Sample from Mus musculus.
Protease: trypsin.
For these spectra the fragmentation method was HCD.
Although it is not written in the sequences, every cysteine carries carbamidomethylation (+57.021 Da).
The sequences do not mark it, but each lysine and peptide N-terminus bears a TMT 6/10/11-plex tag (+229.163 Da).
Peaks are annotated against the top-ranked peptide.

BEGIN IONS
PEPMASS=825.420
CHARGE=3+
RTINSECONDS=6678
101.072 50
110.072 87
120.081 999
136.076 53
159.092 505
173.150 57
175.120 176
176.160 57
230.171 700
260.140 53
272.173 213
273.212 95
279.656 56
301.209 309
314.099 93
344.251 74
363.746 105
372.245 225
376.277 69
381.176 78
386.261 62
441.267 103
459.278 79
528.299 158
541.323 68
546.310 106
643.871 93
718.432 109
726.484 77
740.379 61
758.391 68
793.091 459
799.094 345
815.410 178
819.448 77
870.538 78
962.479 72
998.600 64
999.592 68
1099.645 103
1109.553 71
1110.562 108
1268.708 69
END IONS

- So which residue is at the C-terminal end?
  R (arginine).

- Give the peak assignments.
  101.072 imm. Q; 120.081 imm. F; 159.092 imm. W; 175.120 y1; 230.171 intact tag; 272.173 y2; 273.212 a1; 301.209 b1; 344.251 a2; 363.746 y4 2+; 372.245 b2; 441.267 b3-H2O; 459.278 b3; 528.299 b4-H2O; 541.323 y8-H3PO4 2+; 546.310 b4; 726.484 y4; 740.379 b6-H2O; 758.391 b6; 815.410 b7; 870.538 y6; 962.479 b8; 998.600 y7; 1109.553 b9

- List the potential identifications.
  AASSPDGFFWT(ph)QGSPKPR
Reliability: 95%

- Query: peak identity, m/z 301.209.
  For m/z 301.209, the assignment is b1: the first residue (A), charge 1+.

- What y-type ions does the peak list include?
  y1, y2, y4, y6 and y7.

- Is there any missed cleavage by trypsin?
  Count: 0.

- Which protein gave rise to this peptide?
  Inactive tyrosine-protein kinase PRAG1 (Prag1, Q571I4), residues 800 to 817.